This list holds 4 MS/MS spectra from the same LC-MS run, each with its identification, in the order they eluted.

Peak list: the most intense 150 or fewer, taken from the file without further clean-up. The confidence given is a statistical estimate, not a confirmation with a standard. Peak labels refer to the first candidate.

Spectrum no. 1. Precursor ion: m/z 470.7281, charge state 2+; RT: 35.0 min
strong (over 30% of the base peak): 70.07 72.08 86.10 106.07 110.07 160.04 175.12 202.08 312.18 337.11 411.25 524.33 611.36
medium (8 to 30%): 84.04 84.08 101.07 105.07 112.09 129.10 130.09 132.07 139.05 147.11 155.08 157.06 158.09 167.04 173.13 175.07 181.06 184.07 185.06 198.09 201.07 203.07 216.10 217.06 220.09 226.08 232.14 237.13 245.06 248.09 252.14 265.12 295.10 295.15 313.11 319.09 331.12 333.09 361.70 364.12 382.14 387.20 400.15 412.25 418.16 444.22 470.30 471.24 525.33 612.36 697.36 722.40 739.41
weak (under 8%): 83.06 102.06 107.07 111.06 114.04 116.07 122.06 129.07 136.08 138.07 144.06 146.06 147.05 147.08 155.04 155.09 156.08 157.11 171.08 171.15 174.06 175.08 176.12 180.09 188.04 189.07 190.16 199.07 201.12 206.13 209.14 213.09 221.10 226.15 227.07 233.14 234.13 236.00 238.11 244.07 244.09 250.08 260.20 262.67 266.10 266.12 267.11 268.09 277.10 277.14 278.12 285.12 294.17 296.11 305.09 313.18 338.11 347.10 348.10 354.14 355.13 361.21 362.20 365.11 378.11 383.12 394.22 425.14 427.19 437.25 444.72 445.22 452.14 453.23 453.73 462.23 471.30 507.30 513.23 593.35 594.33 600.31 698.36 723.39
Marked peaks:
175.12	y_1
232.14	y_2
444.22	y_4
600.31	y_6
697.36	y_7
244.09	b_2
157.11	y_1-18
158.09	y_1-17
427.19	y_4-17
226.08	b_2-18
227.07	b_2-17
101.07	a_1
216.10	a_2
70.07	immonium P
72.08	immonium V
84.04	immonium Q-17
112.09	immonium R-17
176.12	y_1 iso1
233.14	y_2 iso1
445.22	y_4 iso1
698.36	y_7 iso1
Candidate sequences:
#1 QDPGVPDGR	0.95

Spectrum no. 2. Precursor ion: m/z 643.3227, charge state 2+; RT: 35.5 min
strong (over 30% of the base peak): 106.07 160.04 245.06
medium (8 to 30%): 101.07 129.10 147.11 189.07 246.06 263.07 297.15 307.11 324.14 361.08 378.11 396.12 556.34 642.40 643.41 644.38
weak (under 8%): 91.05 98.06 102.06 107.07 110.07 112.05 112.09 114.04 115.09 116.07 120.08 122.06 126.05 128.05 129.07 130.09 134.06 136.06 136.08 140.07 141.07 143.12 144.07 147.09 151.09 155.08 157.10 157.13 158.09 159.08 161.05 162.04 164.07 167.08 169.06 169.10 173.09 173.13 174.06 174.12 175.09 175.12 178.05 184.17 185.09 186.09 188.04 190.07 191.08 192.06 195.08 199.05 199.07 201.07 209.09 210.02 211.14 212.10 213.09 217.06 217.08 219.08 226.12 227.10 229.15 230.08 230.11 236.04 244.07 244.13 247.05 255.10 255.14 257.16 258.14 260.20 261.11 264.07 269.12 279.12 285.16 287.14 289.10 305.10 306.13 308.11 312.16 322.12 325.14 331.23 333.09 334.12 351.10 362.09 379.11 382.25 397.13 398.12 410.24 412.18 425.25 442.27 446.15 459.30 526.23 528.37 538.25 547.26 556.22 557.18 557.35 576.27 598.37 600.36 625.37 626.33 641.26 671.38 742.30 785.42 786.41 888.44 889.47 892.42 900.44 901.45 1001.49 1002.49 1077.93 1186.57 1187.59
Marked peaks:
147.11	y_1
260.20	y_2
331.23	y_3
459.30	y_4
556.34	y_5
671.38	y_6
785.42	y_7
900.44	y_8
1001.49	y_9
1186.57	y_11
157.10	b_2
285.16	b_3
130.09	y_1-17
129.10	a_2
257.16	a_3
101.07	immonium Q
557.35	y_5 iso1
786.41	y_7 iso1
901.45	y_8 iso1
1002.49	y_9 iso1
Candidate sequences:
#1 VGQTDNDPQAIK	0.90

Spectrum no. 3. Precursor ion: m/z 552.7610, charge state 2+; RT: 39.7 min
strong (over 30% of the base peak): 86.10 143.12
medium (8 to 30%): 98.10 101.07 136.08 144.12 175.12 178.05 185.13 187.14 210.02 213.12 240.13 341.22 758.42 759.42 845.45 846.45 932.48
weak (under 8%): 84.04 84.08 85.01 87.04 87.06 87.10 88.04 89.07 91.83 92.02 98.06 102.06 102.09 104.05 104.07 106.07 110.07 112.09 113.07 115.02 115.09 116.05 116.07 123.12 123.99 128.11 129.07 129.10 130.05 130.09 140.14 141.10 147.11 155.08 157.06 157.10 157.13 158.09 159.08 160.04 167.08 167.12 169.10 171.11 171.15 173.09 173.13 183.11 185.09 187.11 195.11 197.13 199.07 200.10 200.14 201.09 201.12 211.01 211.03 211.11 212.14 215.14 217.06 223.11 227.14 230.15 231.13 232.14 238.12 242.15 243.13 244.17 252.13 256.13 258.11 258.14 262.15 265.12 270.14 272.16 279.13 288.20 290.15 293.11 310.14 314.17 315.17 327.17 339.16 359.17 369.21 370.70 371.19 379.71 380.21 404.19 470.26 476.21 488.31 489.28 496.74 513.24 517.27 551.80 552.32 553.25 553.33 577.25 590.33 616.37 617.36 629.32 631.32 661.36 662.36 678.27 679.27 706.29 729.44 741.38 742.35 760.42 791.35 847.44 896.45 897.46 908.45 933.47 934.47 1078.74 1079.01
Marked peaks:
175.12	y_1
232.14	y_2
476.21	y_4
678.27	y_6
791.35	y_7
185.13	b_2
314.17	b_3
629.32	b_6
158.09	y_1-17
167.12	b_2-18
157.13	a_2
84.04	immonium E-18
86.10	immonium L/I
88.04	immonium D
102.06	immonium E
112.09	immonium R-17
87.10	immonium L/I iso1
679.27	y_6 iso1
Candidate sequences:
#1 LAELSDEDGR	0.98

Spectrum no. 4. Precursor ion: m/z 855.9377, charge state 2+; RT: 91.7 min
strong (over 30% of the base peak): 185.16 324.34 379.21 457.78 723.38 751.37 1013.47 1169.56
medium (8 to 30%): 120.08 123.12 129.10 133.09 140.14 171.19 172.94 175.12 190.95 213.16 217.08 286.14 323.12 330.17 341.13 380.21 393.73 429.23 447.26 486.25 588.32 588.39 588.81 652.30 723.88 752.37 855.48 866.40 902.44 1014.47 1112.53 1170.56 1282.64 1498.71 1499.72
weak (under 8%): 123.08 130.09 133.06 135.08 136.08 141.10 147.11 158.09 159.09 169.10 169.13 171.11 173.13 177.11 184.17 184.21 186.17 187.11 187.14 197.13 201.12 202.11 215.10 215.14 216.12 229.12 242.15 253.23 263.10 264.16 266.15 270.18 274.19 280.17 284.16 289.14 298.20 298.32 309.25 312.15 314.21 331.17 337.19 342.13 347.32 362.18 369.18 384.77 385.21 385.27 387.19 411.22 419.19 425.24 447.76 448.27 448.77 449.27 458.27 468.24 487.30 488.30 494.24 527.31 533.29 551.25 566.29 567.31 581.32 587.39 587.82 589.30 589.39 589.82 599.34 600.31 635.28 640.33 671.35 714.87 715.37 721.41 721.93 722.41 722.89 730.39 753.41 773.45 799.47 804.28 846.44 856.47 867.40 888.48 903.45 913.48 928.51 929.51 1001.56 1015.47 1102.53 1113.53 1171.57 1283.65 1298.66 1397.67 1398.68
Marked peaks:
175.12	y_1
379.21	y_3
494.24	y_4
551.25	y_5
652.30	y_6
751.37	y_7
866.40	y_8
1013.47	y_9
1112.53	y_10
1169.56	y_11
1282.64	y_12
1397.67	y_13
1498.71	y_14
213.16	b_2
314.21	b_3
429.23	b_4
599.34	b_6
158.09	y_1-17
362.18	y_3-17
635.28	y_6-17
411.22	b_4-18
581.32	b_6-18
185.16	a_2
270.18	LGV internal
286.14	DLG internal
312.15	ITD-18 internal
330.17	ITD internal
385.21	DLGV internal
387.19	TDLG internal
419.19	GVFD internal
120.08	immonium F
186.17	a_2 iso1
331.17	ITD internal iso1
380.21	y_3 iso1
752.37	y_7 iso1
867.40	y_8 iso1
1014.47	y_9 iso1
1015.47	y_9 iso2
1113.53	y_10 iso1
1170.56	y_11 iso1
1171.57	y_11 iso2
1283.65	y_12 iso1
1499.72	y_14 iso1
Candidate sequences:
#1 VITDLGVFDVTGDGFR	0.99

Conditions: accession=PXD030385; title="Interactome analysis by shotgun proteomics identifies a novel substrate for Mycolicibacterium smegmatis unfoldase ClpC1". Taxon: Mycolicibacterium smegmatis MC2 155. The sample: strain: MC2155; treatment: anti-FLAG co-immunoprecipitation. enzyme=trypsin. Acquired on Q Exactive.